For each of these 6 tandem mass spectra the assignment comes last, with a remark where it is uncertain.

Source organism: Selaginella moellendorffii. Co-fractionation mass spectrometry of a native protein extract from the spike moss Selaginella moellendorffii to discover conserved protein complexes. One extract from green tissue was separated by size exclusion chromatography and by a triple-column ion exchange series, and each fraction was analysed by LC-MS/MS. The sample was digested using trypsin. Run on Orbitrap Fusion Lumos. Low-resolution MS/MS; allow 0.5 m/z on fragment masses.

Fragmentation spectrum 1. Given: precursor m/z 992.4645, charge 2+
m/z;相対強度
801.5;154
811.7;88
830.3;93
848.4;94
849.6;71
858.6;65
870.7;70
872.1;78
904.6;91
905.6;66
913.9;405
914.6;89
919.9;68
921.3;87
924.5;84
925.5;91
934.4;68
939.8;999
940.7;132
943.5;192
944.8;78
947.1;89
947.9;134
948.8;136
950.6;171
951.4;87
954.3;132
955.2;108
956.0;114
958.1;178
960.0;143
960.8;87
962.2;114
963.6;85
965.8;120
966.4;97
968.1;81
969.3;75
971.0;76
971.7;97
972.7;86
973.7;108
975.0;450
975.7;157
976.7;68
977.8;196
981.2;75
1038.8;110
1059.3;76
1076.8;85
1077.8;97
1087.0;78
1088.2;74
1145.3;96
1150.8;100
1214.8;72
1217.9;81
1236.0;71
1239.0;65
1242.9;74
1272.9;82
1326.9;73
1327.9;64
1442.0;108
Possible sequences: {"ASPASEDIHEVVEDEQTK": "80%", "ASPASEDIHELVEDEQSK": "10%"}
Different peptides fit this precursor.
Interpreted peaks (top candidate): {"y(7)": 848.4, "y(7)-H2O": 830.3}

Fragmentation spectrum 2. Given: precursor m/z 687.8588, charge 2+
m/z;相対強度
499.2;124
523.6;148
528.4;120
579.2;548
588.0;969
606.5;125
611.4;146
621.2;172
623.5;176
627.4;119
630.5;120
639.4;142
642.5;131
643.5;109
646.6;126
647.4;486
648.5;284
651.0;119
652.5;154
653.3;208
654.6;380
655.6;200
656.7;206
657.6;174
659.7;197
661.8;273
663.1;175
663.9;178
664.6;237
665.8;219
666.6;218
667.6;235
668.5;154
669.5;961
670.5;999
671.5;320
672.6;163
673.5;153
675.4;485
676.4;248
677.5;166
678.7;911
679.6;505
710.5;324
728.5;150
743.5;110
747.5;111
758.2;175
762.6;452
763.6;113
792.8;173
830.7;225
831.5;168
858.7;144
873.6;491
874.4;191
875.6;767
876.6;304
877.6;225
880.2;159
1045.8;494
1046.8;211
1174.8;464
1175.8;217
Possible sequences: {"TVEGILDNEEKK": "90%"}
Mods: none
Formula: C58H99N15O23
Mass error: -0.6 ppm
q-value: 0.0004
Order not fixed by the main ion series: T1-V2, G4-I5, N8-K12
Interpreted peaks: {"y(10)++": 588.0, "precursor-H2O++": 678.7, "y(7)": 875.6, "y(9)": 1045.8, "y(5)": 647.4, "y(10)": 1174.8, "y(6)": 762.6, "y(7) isotope": 876.6, "y(10) isotope": 1175.8, "y(9) isotope": 1046.8, "b(7)": 728.5, "y(9)++": 523.6, "y(5)-NH3": 630.5, "y(6) isotope": 763.6}

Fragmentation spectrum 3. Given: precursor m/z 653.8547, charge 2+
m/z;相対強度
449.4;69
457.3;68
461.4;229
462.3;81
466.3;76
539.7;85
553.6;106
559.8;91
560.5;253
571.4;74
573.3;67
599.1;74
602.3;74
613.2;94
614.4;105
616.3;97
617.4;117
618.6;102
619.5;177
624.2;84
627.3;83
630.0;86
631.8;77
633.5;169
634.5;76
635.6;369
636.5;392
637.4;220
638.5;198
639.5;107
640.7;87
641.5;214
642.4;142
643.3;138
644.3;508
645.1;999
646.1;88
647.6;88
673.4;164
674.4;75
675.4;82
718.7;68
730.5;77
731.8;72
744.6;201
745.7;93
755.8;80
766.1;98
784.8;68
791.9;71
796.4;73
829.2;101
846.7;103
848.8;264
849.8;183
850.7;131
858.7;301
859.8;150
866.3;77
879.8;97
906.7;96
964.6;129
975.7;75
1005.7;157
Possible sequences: {"STLFNALVENAK": "99%"}
Mods: none
Formula: C58H95N15O19
Mass error: +1.5 ppm
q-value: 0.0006
Order not fixed by the main ion series: S1-L3, N10-K12
Interpreted peaks: {"precursor-H2O++": 645.1, "y(8)": 858.7, "y(5)": 560.5, "y(4)": 461.4, "y(7)": 744.6, "y(6)": 673.4, "y(9)": 1005.7, "y(8) isotope": 859.8, "b(6)-NH3": 617.4, "b(8)": 846.7, "y(7) isotope": 745.7, "y(4) isotope": 462.3, "b(7)-NH3": 730.5, "b(9)": 975.7, "y(6) isotope": 674.4, "b(4)": 449.4}

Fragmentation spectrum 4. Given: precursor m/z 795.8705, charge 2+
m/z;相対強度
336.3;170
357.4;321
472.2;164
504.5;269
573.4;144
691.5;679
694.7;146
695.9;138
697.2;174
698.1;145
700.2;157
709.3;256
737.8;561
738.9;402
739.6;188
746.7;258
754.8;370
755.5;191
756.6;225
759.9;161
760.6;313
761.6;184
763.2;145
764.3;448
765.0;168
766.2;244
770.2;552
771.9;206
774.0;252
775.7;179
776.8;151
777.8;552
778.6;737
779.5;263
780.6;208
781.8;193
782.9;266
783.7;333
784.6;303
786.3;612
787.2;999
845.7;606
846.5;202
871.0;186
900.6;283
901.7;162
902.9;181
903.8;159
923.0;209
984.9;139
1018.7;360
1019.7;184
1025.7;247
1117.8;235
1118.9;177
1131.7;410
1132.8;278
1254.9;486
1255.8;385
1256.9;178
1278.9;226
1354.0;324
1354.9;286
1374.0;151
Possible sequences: {"NPTM[Oxidation]IDLVGENEDK": "90%"}
Mods: oxidation on M4
Formula: C65H107N17O27S
Mass error: +1.3 ppm
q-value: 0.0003
Order not fixed by the main ion series: N1-T3, D6-V8, G9-K14
Interpreted peaks: {"precursor-H2O++": 787.2, "y(6)": 691.5, "y(10)": 1131.7, "y(9)": 1018.7, "b(8)": 900.6, "y(10) isotope": 1132.8, "y(11)": 1278.9, "y(9) isotope": 1019.7, "b(8) isotope": 901.7, "b(5)": 573.4}

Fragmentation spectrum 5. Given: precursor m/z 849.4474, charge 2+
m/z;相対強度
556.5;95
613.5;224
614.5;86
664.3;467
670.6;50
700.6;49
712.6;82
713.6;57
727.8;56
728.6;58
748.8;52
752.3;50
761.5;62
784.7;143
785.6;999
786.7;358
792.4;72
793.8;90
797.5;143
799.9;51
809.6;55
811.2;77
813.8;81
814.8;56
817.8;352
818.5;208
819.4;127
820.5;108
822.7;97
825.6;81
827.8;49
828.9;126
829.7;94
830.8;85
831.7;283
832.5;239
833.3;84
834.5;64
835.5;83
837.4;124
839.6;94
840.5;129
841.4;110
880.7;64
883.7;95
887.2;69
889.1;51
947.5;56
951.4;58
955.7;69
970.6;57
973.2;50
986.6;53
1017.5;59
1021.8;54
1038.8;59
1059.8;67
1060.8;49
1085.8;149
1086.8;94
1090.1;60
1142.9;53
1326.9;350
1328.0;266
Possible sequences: {"SGVQPGLTM[Oxidation]VVGPPGTGK": "90%"}
Mods: oxidation on M9
Formula: C73H124N20O24S
Mass error: -0.9 ppm
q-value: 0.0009
Order not fixed by the main ion series: S1-Q4, P5-L7, T8-V10, P13-K18
Interpreted peaks: {"y(14)++": 664.3, "y(14)": 1326.9, "y(14) isotope": 1328.0, "y(7)": 613.5, "b(11)": 1085.8, "precursor-H2O++": 840.5, "y(6)": 556.5, "b(11) isotope": 1086.8, "y(7) isotope": 614.5, "y(8)": 712.6, "y(11)": 1059.8, "b(12)": 1142.9, "b(10)": 986.6, "y(11) isotope": 1060.8}

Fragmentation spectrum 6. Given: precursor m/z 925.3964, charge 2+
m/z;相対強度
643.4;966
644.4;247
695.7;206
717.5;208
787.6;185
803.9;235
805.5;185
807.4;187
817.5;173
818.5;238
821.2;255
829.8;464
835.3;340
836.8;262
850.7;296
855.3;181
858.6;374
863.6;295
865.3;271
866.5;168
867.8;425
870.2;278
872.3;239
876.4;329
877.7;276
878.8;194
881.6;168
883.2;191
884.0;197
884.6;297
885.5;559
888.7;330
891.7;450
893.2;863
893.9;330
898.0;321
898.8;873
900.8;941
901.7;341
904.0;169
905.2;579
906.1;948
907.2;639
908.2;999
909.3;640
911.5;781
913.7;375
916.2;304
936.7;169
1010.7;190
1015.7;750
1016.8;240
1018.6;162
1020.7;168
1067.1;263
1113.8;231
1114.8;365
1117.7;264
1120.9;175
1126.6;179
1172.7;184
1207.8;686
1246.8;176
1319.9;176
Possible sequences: {"SDGDTEMVDAGEPAAQEK": "90%"}
Mods: none
Formula: C73H116N20O34S
Mass error: +5.3 ppm
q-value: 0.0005
Order not fixed by the main ion series: S1-M7, G11-E12, P13-K18
Interpreted peaks: {"y(6)": 643.4, "y(9)": 900.8, "y(10)": 1015.7, "b(12)": 1207.8, "y(8)": 829.8, "y(11)": 1114.8, "y(9) isotope": 901.7, "y(6) isotope": 644.4, "y(10) isotope": 1016.8, "b(8)-H2O": 817.5}